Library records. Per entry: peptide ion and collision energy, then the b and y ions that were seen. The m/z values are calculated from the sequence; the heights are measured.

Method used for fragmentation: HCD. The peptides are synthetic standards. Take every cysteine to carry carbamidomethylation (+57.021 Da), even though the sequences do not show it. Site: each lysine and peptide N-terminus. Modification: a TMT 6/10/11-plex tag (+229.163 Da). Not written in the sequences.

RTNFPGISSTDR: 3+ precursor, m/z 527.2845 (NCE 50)
Masse 175.12 Int. 100 y1
Masse 193.64 Int. 9 b1²⁺
Masse 244.16 Int. 5 b2²⁺
Masse 290.15 Int. 6 y2
Masse 301.18 Int. 15 b3²⁺
Masse 374.72 Int. 6 b4²⁺
Masse 386.27 Int. 7 b1
Masse 391.19 Int. 4 y3
Masse 423.25 Int. 9 b5²⁺
Masse 451.76 Int. 21 b6²⁺
Masse 478.23 Int. 10 y4
Masse 487.32 Int. 4 b2
Masse 508.30 Int. 3 b7²⁺
Masse 565.26 Int. 18 y5
Masse 601.36 Int. 9 b3
Masse 678.34 Int. 5 y6
Masse 735.36 Int. 15 y7
Masse 748.43 Int. 7 b4
Masse 832.42 Int. 11 y8
Masse 902.50 Int. 8 b6

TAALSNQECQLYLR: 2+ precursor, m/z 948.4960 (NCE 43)
Masse 175.12 Int. 75 y1
Masse 288.20 Int. 15 y2
Masse 331.22 Int. 72 b1
Masse 402.26 Int. 89 b2
Masse 451.27 Int. 10 y3
Masse 473.29 Int. 100 b3
Masse 564.35 Int. 12 y4
Masse 586.38 Int. 63 b4
Masse 673.41 Int. 26 b5
Masse 692.41 Int. 6 y5
Masse 787.45 Int. 20 b6
Masse 852.44 Int. 19 y6
Masse 915.51 Int. 13 b7
Masse 981.48 Int. 5 y7
Masse 1044.55 Int. 15 b8
Masse 1109.54 Int. 4 y8
Masse 1204.58 Int. 5 b9
Masse 1223.58 Int. 4 y9
Masse 1310.62 Int. 13 y10
Masse 1423.70 Int. 6 y11
Masse 1494.74 Int. 4 y12
Masse 1565.77 Int. 4 y13

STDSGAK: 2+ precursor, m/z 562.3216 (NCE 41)
Masse 317.20 Int. 32 b1
Masse 376.28 Int. 45 y1
Masse 418.25 Int. 8 b2
Masse 447.31 Int. 29 y2
Masse 504.33 Int. 27 y3
Masse 533.28 Int. 100 b3
Masse 591.37 Int. 91 y4
Masse 620.31 Int. 11 b4
Masse 677.33 Int. 22 b5
Masse 706.39 Int. 21 y5
Masse 748.37 Int. 13 b6
Masse 807.44 Int. 21 y6

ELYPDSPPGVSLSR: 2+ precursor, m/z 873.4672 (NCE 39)
Masse 175.12 Int. 16 y1
Masse 262.15 Int. 4 y2
Masse 358.21 Int. 6 y7²⁺
Masse 359.21 Int. 100 b1
Masse 375.24 Int. 3 y3
Masse 406.73 Int. 3 y8²⁺
Masse 462.27 Int. 5 y4
Masse 472.30 Int. 79 b2
Masse 561.34 Int. 2 y5
Masse 618.36 Int. 2 y6
Masse 635.36 Int. 54 b3
Masse 715.41 Int. 8 y7
Masse 812.46 Int. 26 y8
Masse 847.44 Int. 28 b5
Masse 899.49 Int. 88 y9
Masse 934.47 Int. 12 b6
Masse 1014.52 Int. 4 y10
Masse 1111.57 Int. 29 y11
Masse 1185.60 Int. 1 b9
Masse 1274.64 Int. 7 y12
Masse 1387.72 Int. 5 y13
Masse 1571.82 Int. 2 b13

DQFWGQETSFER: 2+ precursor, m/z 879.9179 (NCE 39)
Masse 175.12 Int. 81 y1
Masse 304.16 Int. 12 y2
Masse 345.20 Int. 100 b1
Masse 451.23 Int. 8 y3
Masse 473.26 Int. 47 b2
Masse 538.26 Int. 13 y4
Masse 620.32 Int. 57 b3
Masse 639.31 Int. 34 y5
Masse 806.40 Int. 28 b4
Masse 863.42 Int. 22 b5
Masse 953.43 Int. 33 y8
Masse 991.48 Int. 19 b6
Masse 1120.53 Int. 16 b7
Masse 1139.51 Int. 30 y9
Masse 1286.58 Int. 15 y10
Masse 1414.64 Int. 37 y11

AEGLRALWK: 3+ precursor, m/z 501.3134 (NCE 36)
Masse 281.68 Int. 5 y2²⁺
Masse 301.21 Int. 12 b1
Masse 338.22 Int. 2 y3²⁺
Masse 376.28 Int. 74 y1
Masse 378.73 Int. 44 b5²⁺
Masse 414.25 Int. 8 b6²⁺
Masse 430.25 Int. 25 b2
Masse 451.79 Int. 3 y5²⁺
Masse 470.79 Int. 11 b7²⁺
Masse 487.27 Int. 37 b3
Masse 508.33 Int. 3 y6²⁺
Masse 536.85 Int. 48 y7²⁺
Masse 562.36 Int. 100 y2
Masse 563.83 Int. 13 b8²⁺
Masse 600.36 Int. 24 b4
Masse 601.37 Int. 22 y8²⁺
Masse 675.44 Int. 42 y3
Masse 746.48 Int. 39 y4
Masse 756.46 Int. 3 b5
Masse 827.49 Int. 1 b6
Masse 940.58 Int. 3 b7
Masse 1126.66 Int. 2 b8

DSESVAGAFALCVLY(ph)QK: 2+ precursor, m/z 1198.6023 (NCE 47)
Masse 345.20 Int. 75 b1
Masse 376.28 Int. 57 y1
Masse 432.23 Int. 29 b2
Masse 504.33 Int. 18 y2
Masse 561.27 Int. 95 b3
Masse 648.30 Int. 100 b4
Masse 747.36 Int. 50 y3
Masse 818.41 Int. 29 b6
Masse 875.43 Int. 46 b7
Masse 918.47 Int. 12 y14²⁺
Masse 946.47 Int. 40 b8
Masse 1093.54 Int. 18 b9
Masse 1164.57 Int. 10 b10

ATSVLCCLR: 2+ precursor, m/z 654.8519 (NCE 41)
Masse 175.12 Int. 81 y1
Masse 288.20 Int. 12 y2
Masse 301.21 Int. 32 b1
Masse 402.26 Int. 22 b2
Masse 448.23 Int. 8 y3
Masse 489.29 Int. 62 b3
Masse 588.36 Int. 100 b4
Masse 608.26 Int. 11 y4
Masse 701.44 Int. 53 b5
Masse 721.35 Int. 10 y5
Masse 820.42 Int. 11 y6
Masse 861.47 Int. 13 b6
Masse 907.45 Int. 7 y7
Masse 1008.50 Int. 15 y8

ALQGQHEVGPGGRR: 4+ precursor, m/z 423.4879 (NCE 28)
Masse 175.12 Int. 10 y1
Masse 271.66 Int. 3 y5²⁺
Masse 300.17 Int. 13 y6²⁺
Masse 301.21 Int. 12 b1
Masse 322.17 Int. 69 y9³⁺
Masse 349.71 Int. 49 y7²⁺
Masse 383.87 Int. 12 y11³⁺
Masse 388.24 Int. 1 y3
Masse 414.23 Int. 91 y8²⁺
Masse 414.29 Int. 35 b2
Masse 432.75 Int. 19 b6²⁺
Masse 445.26 Int. 3 y4
Masse 464.25 Int. 4 y13³⁺
Masse 482.76 Int. 100 y9²⁺
Masse 497.27 Int. 22 b7²⁺
Masse 506.28 Int. 6 b13³⁺
Masse 542.35 Int. 21 b3
Masse 546.79 Int. 12 y10²⁺
Masse 575.30 Int. 36 y11²⁺
Masse 599.37 Int. 17 b4
Masse 639.33 Int. 4 y12²⁺
Masse 695.87 Int. 3 y13²⁺
Masse 727.43 Int. 23 b5

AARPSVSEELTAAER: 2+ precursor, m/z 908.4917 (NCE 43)
Masse 175.12 Int. 100 y1
Masse 301.21 Int. 54 b1
Masse 304.16 Int. 9 y2
Masse 372.24 Int. 27 b2
Masse 375.20 Int. 13 y3
Masse 446.24 Int. 13 y4
Masse 514.29 Int. 16 b8²⁺
Masse 528.35 Int. 23 b3
Masse 547.28 Int. 7 y5
Masse 578.81 Int. 74 b9²⁺
Masse 635.35 Int. 31 b10²⁺
Masse 660.37 Int. 22 y6
Masse 685.88 Int. 26 b11²⁺
Masse 721.40 Int. 10 b12²⁺
Masse 789.41 Int. 17 y7
Masse 1005.48 Int. 5 y9
Masse 1027.57 Int. 11 b8
Masse 1156.62 Int. 21 b9
Masse 1288.64 Int. 40 y12

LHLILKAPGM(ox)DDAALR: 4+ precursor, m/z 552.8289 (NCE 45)
Masse 175.12 Int. 21 y1
Masse 240.66 Int. 20 b2²⁺
Masse 288.20 Int. 3 y2
Masse 297.20 Int. 12 b3²⁺
Masse 343.25 Int. 43 b1
Masse 353.74 Int. 4 b4²⁺
Masse 359.24 Int. 6 y3
Masse 392.95 Int. 3 b6³⁺
Masse 430.28 Int. 31 y4
Masse 480.31 Int. 100 b2
Masse 545.30 Int. 17 y5
Masse 588.92 Int. 9 b6²⁺
Masse 593.40 Int. 32 b3
Masse 624.43 Int. 3 b7²⁺
Masse 660.33 Int. 9 y6
Masse 706.48 Int. 8 b4
Masse 819.57 Int. 3 b5
Masse 864.39 Int. 2 y8
Masse 961.44 Int. 1 y9